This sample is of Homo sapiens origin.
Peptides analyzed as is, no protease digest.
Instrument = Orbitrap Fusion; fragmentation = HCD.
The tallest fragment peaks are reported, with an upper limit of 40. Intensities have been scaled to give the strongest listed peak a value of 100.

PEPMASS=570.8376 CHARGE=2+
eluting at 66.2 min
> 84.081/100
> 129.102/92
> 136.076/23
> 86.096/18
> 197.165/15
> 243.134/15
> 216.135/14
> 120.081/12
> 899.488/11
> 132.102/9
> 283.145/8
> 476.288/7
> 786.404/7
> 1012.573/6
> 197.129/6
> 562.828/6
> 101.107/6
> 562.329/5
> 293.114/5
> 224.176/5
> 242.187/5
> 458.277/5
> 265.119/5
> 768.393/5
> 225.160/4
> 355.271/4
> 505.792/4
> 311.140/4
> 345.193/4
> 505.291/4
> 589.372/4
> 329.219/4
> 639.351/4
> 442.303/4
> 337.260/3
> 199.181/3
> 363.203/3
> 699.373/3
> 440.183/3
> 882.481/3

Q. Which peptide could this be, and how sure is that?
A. KLLSKFYEL
Probability: 0.99

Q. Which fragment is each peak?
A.
y1: 132.10
y5: 699.37
y6: 786.40
y7: 899.49
y8: 1012.57
b2: 242.19
b3: 355.27
b4: 442.30
b8++: 505.29
y2-H2O: 243.13
y6-H2O: 768.39
b2-H2O: 224.18
b2-NH3: 225.16
b3-H2O: 337.26
a1: 101.11
p-NH3++: 562.33
internal LSK: 329.22
internal SKF-H2O: 345.19
internal SKF: 363.20
internal FYE: 440.18
internal LSKF: 476.29
immonium K-NH3: 84.08
immonium L/I: 86.10
immonium F: 120.08
immonium Y: 136.08
b8++ isotope: 505.79
p-NH3++ isotope: 562.83